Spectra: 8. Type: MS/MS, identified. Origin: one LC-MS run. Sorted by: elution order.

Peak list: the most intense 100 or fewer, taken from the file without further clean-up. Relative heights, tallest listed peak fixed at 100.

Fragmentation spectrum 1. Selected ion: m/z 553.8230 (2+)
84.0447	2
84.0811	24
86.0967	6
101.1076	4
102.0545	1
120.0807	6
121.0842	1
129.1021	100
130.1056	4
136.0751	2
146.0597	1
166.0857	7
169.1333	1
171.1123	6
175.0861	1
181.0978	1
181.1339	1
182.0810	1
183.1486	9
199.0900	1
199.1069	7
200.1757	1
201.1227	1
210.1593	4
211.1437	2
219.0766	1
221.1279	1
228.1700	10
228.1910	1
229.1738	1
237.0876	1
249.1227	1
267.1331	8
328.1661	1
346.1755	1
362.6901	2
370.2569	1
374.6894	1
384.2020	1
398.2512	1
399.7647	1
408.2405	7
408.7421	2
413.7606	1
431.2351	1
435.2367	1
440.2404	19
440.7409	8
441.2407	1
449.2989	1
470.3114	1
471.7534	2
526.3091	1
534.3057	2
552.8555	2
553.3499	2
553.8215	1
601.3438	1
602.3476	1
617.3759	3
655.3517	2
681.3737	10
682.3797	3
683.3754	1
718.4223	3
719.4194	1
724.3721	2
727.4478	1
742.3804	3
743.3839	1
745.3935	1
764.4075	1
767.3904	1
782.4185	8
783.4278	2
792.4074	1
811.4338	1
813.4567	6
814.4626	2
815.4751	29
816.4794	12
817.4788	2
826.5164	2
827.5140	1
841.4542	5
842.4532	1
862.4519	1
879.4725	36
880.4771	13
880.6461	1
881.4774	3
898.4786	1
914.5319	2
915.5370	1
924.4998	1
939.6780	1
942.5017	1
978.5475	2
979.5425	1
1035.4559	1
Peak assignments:
ion	m/z
y3+ +RM(ox)L	435.24
y4+ +V	534.31
y5+ +F	681.37
y6+ +T	782.42
y7+ +P	879.47
y7++	440.24
y8+ +V	978.55
b2+ +KV	228.17
y5-CH4SO+	617.38
y6-CH4SO+	718.42
y6-H2O+	764.41
y7-CH4SO+	815.48
y7-NH3+	862.45
y7-CH4SO++	408.24
y7-H2O++	431.24
b2-H2O+	210.16
b2-NH3+	211.14
a1+	101.11
a2+	200.18
prec++	553.82
int(PTF-H2O)	328.17
int(PTF)	346.18
int(PTFVR)	601.34
imm(K-NH3)	84.08
imm(L/I)	86.10
imm(F)	120.08
imm(F) M+1	121.08
b2+ M+1	229.17
y7-CH4SO++ M+1	408.74
y7++ M+1	440.74
y7++ M+2	441.24
int(PTFVR) M+1	602.35
y5+ M+1	682.38
y6-CH4SO+ M+1	719.42
y6+ M+1	783.43
y7-CH4SO+ M+1	816.48
y7-CH4SO+ M+2	817.48
y7+ M+1	880.48
y7+ M+2	881.48
y8+ M+1	979.54
Candidate peptides:
1) KVPTFVRM(ox)L (99%)
Calculated mass: 1105.6318 Da | Taxon: Homo sapiens | Order taken from the database: R7-L9

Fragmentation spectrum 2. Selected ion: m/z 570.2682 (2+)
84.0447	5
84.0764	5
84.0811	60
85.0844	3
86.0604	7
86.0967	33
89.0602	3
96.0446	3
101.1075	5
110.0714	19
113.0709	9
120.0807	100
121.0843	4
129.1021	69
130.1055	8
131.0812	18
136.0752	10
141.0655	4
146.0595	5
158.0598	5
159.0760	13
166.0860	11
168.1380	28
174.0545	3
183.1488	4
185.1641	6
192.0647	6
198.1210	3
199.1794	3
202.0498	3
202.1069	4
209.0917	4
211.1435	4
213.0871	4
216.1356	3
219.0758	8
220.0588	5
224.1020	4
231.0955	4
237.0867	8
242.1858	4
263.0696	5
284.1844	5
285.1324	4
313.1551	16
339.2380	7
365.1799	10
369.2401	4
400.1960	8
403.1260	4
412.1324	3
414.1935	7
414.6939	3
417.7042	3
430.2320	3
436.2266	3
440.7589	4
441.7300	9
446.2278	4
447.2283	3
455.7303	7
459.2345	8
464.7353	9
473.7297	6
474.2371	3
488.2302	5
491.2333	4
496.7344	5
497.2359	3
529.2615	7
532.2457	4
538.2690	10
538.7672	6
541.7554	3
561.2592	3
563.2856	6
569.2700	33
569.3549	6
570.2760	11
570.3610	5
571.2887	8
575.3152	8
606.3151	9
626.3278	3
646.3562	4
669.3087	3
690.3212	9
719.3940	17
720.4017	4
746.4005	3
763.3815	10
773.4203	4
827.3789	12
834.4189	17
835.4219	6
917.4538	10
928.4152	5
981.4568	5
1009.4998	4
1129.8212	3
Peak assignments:
ion	m/z
y1+ +F	166.09
y2+ +F	313.16
y4+ +RH	606.32
y5+ +I	719.39
y6+ +D	834.42
y7+ +M(ox)	981.46
y7++	491.23
y8++ +T	541.76
b2+ +GT	159.08
b6+	690.32
b7+ +H	827.38
b7++	414.19
y7-CH4SO+	917.45
y7-CH4SO++	459.23
b2-H2O+	141.07
b4-H2O+	403.13
b6-CH4SO+	626.33
b7-CH4SO+	763.38
a2+	131.08
prec-CH4SO++	538.27
prec-H2O++	561.26
imm(L/I)	86.10
imm(H)	110.07
imm(F)	120.08
imm(F) M+1	121.08
b7++ M+1	414.69
prec-CH4SO++ M+1	538.77
y5+ M+1	720.40
y6+ M+1	835.42
Candidate peptides:
1) GTM(ox)DIRHFF (99%)
Calculated mass: 1138.5230 Da | Taxon: Homo sapiens | Order taken from the database: none

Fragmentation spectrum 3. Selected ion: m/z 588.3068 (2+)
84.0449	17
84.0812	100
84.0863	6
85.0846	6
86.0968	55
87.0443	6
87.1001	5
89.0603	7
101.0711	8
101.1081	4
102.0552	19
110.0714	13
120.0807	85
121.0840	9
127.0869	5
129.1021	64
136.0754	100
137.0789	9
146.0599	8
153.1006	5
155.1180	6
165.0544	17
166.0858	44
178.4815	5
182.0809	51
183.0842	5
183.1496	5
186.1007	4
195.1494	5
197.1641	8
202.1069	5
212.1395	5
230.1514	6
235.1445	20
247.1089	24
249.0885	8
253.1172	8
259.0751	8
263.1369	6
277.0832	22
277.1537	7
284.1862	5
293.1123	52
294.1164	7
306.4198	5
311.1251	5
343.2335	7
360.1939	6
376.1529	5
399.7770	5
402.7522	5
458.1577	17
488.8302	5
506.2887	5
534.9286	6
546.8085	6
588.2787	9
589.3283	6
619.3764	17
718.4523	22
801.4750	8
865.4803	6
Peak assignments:
ion	m/z
y1+ +Y	182.08
y2+ +E	311.13
y3+ +M(ox)	458.16
b2+ +KT	230.15
b3+ +L	343.23
b4+ +Y	506.29
b5+ +L	619.38
b6+ +V	718.45
b7+ +M(ox)	865.48
y2-H2O+	293.11
b2-H2O+	212.14
a1+	101.11
int(LVM(ox))	360.19
int(VM(ox)E)	376.15
imm(E-H2O)	84.04
imm(K-NH3)	84.08
imm(L/I)	86.10
imm(E)	102.06
imm(Y)	136.08
imm(K-NH3) M+1	85.08
imm(L/I) M+1	87.10
imm(Y) M+1	137.08
y1+ M+1	183.08
y2-H2O+ M+1	294.12
Candidate peptides:
1) KTLYLVM(ox)EY (99%)
Calculated mass: 1174.5944 Da | Order taken from the database: K1-T2

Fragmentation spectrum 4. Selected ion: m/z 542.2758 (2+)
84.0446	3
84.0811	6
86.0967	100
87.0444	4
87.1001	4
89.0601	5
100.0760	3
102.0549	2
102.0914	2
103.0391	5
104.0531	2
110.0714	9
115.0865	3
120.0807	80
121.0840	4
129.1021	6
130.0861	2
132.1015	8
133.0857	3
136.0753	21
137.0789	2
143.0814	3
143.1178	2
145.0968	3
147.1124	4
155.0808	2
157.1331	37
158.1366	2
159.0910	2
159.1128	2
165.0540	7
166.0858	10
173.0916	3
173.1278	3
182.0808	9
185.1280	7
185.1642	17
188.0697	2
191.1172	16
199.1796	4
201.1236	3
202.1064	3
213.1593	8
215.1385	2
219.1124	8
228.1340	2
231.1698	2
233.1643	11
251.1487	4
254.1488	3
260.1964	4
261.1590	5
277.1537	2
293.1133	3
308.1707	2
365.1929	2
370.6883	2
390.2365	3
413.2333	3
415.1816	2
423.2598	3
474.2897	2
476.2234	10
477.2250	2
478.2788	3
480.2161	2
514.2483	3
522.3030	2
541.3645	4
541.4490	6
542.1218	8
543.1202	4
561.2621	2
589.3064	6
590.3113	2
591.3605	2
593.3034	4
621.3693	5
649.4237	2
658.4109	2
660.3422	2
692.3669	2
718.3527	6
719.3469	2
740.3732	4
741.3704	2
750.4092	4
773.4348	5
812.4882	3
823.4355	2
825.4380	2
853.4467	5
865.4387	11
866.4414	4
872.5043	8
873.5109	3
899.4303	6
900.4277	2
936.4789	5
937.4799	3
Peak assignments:
ion	m/z
y1+ +F	166.09
y4+ +RLS	522.30
y5+ +V	621.37
y6+ +E	750.41
y7+ +D	865.44
y8+ +A	936.48
b2+ +FA	219.11
b6+	718.35
a2+	191.12
int(LS-CO)	173.13
int(LS)	201.12
int(ADEV)	415.18
imm(E-H2O)	84.04
imm(L/I)	86.10
imm(E)	102.05
imm(F)	120.08
imm(L/I) M+1	87.10
imm(F) M+1	121.08
y7+ M+1	866.44
y8+ M+1	937.48
Candidate peptides:
1) FADEVRLSF (99%)
Calculated mass: 1082.5397 Da | Taxon: Homo sapiens | Order taken from the database: L7-S8

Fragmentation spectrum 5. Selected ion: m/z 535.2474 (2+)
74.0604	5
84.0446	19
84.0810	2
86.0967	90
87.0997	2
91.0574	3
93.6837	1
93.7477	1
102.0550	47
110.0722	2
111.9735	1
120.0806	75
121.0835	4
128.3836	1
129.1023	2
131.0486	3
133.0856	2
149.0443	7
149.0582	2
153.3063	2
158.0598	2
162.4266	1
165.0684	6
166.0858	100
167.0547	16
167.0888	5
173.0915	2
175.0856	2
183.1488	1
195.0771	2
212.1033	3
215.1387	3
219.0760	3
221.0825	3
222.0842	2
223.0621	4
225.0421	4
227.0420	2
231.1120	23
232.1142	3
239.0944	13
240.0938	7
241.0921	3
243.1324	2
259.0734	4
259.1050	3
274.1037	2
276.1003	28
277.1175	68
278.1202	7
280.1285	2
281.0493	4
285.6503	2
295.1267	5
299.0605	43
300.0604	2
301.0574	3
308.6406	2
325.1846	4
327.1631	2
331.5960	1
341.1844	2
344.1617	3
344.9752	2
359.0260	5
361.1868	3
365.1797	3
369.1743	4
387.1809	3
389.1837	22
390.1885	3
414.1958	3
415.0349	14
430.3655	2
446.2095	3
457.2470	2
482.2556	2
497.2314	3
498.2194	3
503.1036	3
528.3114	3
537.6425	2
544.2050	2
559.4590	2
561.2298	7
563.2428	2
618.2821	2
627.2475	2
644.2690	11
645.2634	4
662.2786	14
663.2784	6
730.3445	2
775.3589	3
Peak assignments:
ion	m/z
y1+ +F	166.09
y2+ +E	295.13
b2+ +M(ox)Q	276.10
b3+ +I	389.18
b4+ +G	446.21
b5+ +D	561.23
b6+ +T	662.28
b7+ +I	775.36
y2-H2O+	277.12
b2-CH4SO+	212.10
b2-NH3+	259.07
b3-CH4SO+	325.18
b5-CH4SO+	497.23
b5-NH3+	544.21
b6-H2O+	644.27
a3+	361.19
int(TI)	215.14
int(IE)	243.13
int(GDT)	274.10
int(QIGD)	414.20
imm(T)	74.06
imm(E-H2O)	84.04
imm(L/I)	86.10
imm(E)	102.06
imm(F)	120.08
imm(L/I) M+1	87.10
imm(F) M+1	121.08
y1+ M+1	167.09
y2-H2O+ M+1	278.12
b3+ M+1	390.19
b6+ M+1	663.28
Candidate peptides:
1) M(ox)QIGDTIEF (99%)
Calculated mass: 1068.4798 Da | Taxon: Homo sapiens | Order taken from the database: M1-Q2

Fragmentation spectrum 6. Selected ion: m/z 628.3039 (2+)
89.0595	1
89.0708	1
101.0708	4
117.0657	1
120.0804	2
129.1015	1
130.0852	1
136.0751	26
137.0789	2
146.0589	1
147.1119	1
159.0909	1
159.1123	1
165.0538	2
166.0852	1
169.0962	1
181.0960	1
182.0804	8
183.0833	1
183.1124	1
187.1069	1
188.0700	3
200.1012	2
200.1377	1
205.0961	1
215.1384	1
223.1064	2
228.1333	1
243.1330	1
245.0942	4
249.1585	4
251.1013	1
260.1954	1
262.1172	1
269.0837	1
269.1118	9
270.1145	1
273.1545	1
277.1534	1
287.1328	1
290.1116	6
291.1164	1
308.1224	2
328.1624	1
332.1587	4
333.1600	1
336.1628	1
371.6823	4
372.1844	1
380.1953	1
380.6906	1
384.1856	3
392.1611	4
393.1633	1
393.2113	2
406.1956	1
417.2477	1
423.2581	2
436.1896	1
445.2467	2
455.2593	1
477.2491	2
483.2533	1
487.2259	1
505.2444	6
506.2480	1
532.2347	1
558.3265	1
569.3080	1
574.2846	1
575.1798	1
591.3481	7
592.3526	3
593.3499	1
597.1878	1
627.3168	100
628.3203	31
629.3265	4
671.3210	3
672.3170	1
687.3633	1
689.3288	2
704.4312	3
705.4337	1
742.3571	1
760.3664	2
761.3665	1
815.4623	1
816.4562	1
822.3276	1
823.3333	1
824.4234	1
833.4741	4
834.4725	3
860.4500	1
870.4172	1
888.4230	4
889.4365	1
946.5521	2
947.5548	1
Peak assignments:
ion	m/z
y1+ +Y	182.08
y2+ +S	269.11
b2+ +PM(ox)	245.09
b3+ +F	392.16
b4+ +L	505.24
b6+ +PS	689.33
b7+ +A	760.37
b8+ +Q	888.42
y2-H2O+	251.10
b2-CH4SO+	181.10
b3-CH4SO+	328.16
b6-H2O+	671.32
b7-H2O+	742.36
b8-CH4SO+	824.42
b8-H2O+	870.42
a4+	477.25
int(VS-CO)	159.11
int(VS-H2O)	169.10
int(VS)	187.11
int(AQ)	200.10
int(QV-CO)	200.14
int(QV)	228.13
int(SAQ)	287.13
int(PSAQ)	384.19
int(PSAQV)	483.25
imm(Q)	101.07
imm(F)	120.08
imm(Y)	136.08
imm(Y) M+1	137.08
y1+ M+1	183.08
y2+ M+1	270.11
b3+ M+1	393.16
b4+ M+1	506.25
b7+ M+1	761.37
Candidate peptides:
1) PM(ox)FLPSAQVSY (99%)
Calculated mass: 1254.5955 Da | Taxon: Homo sapiens | Order taken from the database: P1-M2, P5-S6

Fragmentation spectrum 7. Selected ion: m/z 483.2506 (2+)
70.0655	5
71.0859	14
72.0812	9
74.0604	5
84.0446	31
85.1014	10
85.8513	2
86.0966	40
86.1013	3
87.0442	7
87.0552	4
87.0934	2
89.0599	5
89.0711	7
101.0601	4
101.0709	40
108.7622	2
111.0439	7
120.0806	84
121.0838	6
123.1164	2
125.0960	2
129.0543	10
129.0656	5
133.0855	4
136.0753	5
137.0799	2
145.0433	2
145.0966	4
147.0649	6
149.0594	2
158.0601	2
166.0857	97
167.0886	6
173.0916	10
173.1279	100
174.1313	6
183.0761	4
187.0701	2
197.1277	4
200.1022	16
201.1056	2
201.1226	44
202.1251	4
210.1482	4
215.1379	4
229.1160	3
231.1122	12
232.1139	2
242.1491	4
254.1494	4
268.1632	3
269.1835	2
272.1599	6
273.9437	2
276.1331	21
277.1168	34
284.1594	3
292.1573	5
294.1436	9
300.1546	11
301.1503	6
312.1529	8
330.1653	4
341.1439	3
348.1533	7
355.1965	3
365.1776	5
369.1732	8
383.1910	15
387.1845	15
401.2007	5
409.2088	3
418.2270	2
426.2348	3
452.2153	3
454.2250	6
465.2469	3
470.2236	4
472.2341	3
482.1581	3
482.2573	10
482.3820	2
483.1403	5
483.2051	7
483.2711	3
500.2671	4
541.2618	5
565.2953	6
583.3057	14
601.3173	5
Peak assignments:
ion	m/z
y1+ +F	166.09
y2+ +Q	294.14
y3+ +A	365.18
b2+ +SL	201.12
b3+ +A	272.16
b4+ +D	387.18
b5+ +L	500.27
b6+ +T	601.32
y2-H2O+	276.13
y2-NH3+	277.12
y3-NH3+	348.15
b3-H2O+	254.15
b4-H2O+	369.17
b6-H2O+	583.31
a2+	173.13
int(TA-CO)	145.10
int(TA)	173.09
int(AD)	187.07
int(LT-H2O)	197.13
int(AQ)	200.10
int(LT)	215.14
int(DL)	229.12
int(LAD)	300.15
int(TAQ)	301.15
int(DLT-H2O)	312.15
int(DLT)	330.17
int(ADLT)	401.20
imm(T)	74.06
imm(Q-NH3)	84.04
imm(L/I)	86.10
imm(Q)	101.07
imm(F)	120.08
imm(F) M+1	121.08
y1+ M+1	167.09
a2+ M+1	174.13
int(AQ) M+1	201.11
b2+ M+1	202.13
Candidate peptides:
1) SLADLTAQF (99%)
Calculated mass: 964.4866 Da | Taxon: Homo sapiens | Order taken from the database: S1-L2

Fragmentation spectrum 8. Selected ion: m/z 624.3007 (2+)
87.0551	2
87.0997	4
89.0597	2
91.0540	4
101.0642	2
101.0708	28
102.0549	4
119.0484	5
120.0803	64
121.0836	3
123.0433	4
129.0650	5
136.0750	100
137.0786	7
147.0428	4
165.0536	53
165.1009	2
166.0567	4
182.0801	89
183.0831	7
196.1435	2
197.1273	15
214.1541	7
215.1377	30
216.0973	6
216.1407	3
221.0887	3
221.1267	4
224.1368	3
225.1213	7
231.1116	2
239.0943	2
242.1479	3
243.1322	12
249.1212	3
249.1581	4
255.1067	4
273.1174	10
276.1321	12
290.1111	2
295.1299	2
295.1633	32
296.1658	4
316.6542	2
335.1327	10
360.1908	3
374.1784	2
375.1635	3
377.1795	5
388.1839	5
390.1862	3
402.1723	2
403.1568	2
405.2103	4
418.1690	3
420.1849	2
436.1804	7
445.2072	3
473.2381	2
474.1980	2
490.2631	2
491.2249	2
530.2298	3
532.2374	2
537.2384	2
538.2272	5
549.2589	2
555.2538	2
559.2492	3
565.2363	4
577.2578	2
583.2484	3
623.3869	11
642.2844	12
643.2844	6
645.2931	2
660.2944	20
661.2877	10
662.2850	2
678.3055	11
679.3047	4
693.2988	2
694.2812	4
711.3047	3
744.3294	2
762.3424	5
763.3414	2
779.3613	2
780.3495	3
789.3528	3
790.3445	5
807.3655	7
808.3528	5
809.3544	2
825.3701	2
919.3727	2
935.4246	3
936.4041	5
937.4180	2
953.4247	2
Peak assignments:
ion	m/z
y1+ +Y	182.08
y2+ +L	295.16
b2+ +EL	243.13
b5+ +YGN	577.26
b6+ +T	678.31
b7+ +F	825.37
b8+ +Q	953.42
y3-H2O+	405.21
b2-H2O+	225.12
b3-H2O+	388.18
b4-H2O+	445.21
b5-H2O+	559.25
b6-H2O+	660.29
b7-H2O+	807.37
b7-NH3+	808.35
b8-H2O+	935.42
b8-NH3+	936.40
a1+	102.05
a2+	215.14
a5+	549.26
int(QL-CO)	214.15
int(NT)	216.10
int(YG)	221.09
int(TF-CO)	221.13
int(TF-H2O)	231.11
int(QL)	242.15
int(TF)	249.12
int(GNT-H2O)	255.11
int(GNT)	273.12
int(FQ)	276.13
int(YGN)	335.13
int(TFQ)	377.18
int(GNTF)	420.18
int(YGNT)	436.18
int(TFQL)	490.26
int(NTFQ)	491.22
imm(N)	87.06
imm(Q)	101.07
imm(F)	120.08
imm(Y)	136.08
imm(F) M+1	121.08
imm(Y) M+1	137.08
y1+ M+1	183.08
a2+ M+1	216.14
y2+ M+1	296.17
b6+ M+1	679.30
b7-NH3+ M+1	809.35
Candidate peptides:
1) ELYGNTFQLY (99%)
Calculated mass: 1246.5870 Da | Taxon: Homo sapiens | Order taken from the database: E1-L2, Y3-N5

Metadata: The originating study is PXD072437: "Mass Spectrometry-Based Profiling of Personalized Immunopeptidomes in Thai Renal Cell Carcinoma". Organism(s): Homo sapiens. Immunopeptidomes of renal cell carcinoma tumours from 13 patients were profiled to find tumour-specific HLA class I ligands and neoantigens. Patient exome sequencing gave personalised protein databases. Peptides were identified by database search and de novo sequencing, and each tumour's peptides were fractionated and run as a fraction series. Sample details: material: kidney tumour tissue; clinical group: renal cell carcinoma; extract: HLA class I immunopeptides (W6/32 immunoprecipitation); fraction: 6. The workflow contained no protease digestion step. The mass spectrometer used for acquisition was Q Exactive HF.